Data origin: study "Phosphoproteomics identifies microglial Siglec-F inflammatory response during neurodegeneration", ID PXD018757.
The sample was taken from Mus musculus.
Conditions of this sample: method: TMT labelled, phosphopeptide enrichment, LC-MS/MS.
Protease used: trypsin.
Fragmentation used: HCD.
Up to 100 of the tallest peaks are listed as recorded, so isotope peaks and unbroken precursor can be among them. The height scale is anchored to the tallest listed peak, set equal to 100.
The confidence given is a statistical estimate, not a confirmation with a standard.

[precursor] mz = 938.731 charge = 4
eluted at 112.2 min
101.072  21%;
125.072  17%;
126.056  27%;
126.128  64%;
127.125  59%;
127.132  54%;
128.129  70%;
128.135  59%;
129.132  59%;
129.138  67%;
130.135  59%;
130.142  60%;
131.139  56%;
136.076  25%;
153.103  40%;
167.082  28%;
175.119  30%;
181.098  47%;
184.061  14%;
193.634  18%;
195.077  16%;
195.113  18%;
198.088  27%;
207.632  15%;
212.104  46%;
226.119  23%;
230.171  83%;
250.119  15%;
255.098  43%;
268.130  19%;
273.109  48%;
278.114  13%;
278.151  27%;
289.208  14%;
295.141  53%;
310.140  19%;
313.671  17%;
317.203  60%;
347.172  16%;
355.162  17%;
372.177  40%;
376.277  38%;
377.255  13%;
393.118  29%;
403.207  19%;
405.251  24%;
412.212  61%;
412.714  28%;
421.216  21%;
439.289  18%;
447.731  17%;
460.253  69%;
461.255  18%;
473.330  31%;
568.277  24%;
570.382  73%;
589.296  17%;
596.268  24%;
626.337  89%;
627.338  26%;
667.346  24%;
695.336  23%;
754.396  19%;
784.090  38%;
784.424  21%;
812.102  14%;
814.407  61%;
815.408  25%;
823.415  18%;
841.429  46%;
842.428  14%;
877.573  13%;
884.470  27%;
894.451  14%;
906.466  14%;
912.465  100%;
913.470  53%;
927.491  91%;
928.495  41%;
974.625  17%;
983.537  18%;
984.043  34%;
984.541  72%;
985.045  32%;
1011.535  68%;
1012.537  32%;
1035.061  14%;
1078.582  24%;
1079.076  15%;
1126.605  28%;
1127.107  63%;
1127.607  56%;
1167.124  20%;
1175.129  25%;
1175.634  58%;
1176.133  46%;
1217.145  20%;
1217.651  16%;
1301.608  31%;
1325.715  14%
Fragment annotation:
- 175.119: y1 +R
- 460.253: y4 +PTS
- 589.296: y5 +E
- 814.407: y7 +PQ
- 927.491: y8 +L
- 984.043: y15++
- 1126.605: y18++ +PST
- 1175.129: y19++ +P
- 317.203: b1 +(tmt)-S
- 626.337: b4 +PPD
- 754.396: b5 +Q
- 841.429: b6 +S
- 912.465: b7 +A
- 1011.535: b8 +V
- 823.415: b6-H2O
- 894.451: b7-H2O
- 289.208: a1
- 884.470: a7
- 983.537: a8
- 310.140: int(PPD)
- 355.162: int(PQE)
- 372.177: int(LEE)
- 393.118: int(PNT(ph))
- 596.268: int(PPDQSA)
- 101.072: Imm-Q
- 230.171: whole tag
- 126.128: tag reporter
- 127.125: tag reporter
- 127.132: tag reporter
- 128.129: tag reporter
- 128.135: tag reporter
- 129.132: tag reporter
- 129.138: tag reporter
- 130.135: tag reporter
- 130.142: tag reporter
- 131.139: tag reporter
- 461.255: y4 13C
- 627.338: b4 13C
- 815.408: y7 13C
- 842.428: b6 13C
- 913.470: b7 13C
- 928.495: y8 13C
- 984.541: y15++ 13C
- 985.045: y15++ 13C2
- 1012.537: b8 13C
- 1127.107: y18++ 13C
- 1127.607: y18++ 13C2
- 1175.634: y19++ 13C
- 1176.133: y19++ 13C2
Putative IDs:
#1 (tmt)-SPPDQSAVPNT(ph)PPSTPVK(tmt)LEEDLPQEPTSR - high, 99%
Formula: C154[13C]8H262N39[15N]2O58P
Calculated monoisotopic mass: 3750.8759 Da
Matched intensity: 63%
Bonds covered: 14 of 29
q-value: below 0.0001
Protein's organism: Mus musculus
Neutral mass: 3750.895 Da
Order not fixed by the main ion series: P2-D4, P9-T11, P13-T15, P16-D22, P24-Q25, P27-S29